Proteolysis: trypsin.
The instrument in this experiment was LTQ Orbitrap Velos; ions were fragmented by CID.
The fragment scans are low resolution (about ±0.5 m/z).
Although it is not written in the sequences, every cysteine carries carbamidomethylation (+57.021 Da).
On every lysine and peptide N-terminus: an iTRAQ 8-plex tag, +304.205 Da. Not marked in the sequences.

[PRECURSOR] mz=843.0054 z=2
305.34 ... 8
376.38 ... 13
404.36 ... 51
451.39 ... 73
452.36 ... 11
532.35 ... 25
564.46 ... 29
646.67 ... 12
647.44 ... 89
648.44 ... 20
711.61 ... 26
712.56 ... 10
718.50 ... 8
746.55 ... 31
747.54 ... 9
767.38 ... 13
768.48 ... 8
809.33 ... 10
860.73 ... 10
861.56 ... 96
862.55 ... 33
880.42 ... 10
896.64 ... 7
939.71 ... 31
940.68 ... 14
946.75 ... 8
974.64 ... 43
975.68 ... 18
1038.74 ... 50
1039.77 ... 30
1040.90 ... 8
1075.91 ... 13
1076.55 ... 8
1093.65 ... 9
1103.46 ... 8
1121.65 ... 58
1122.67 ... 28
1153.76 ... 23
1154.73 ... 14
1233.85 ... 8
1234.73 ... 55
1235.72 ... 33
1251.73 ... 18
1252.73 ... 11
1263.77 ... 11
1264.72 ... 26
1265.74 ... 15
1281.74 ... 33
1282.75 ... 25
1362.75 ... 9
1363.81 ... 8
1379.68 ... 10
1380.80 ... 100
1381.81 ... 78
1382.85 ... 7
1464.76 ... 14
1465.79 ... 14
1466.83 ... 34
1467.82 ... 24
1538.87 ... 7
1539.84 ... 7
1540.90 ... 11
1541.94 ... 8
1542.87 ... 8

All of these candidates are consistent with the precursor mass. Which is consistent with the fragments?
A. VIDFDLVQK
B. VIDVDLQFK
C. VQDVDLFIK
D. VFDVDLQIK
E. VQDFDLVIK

Answer: C (VQDVDLFIK).

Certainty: 99%
Marked peaks: 376.38 a1; 404.36 b1; 451.39 y1; 452.36 y1 13C; 532.35 b2; 564.46 y2; 647.44 b3; 648.44 b3 13C; 711.61 y3; 712.56 y3 13C; 718.50 a4; 746.55 b4; 747.54 b4 13C; 861.56 b5; 862.55 b5 13C; 939.71 y5; 940.68 y5 13C; 946.75 a6; 974.64 b6; 975.68 b6 13C; 1038.74 y6; 1039.77 y6 13C; 1093.65 a7; 1121.65 b7; 1122.67 b7 13C; 1153.76 y7; 1154.73 y7 13C; 1234.73 b8; 1235.72 b8 13C; 1263.77 y8-H2O; 1264.72 y8-NH3; 1265.74 y8-NH3 13C; 1281.74 y8; 1282.75 y8 13C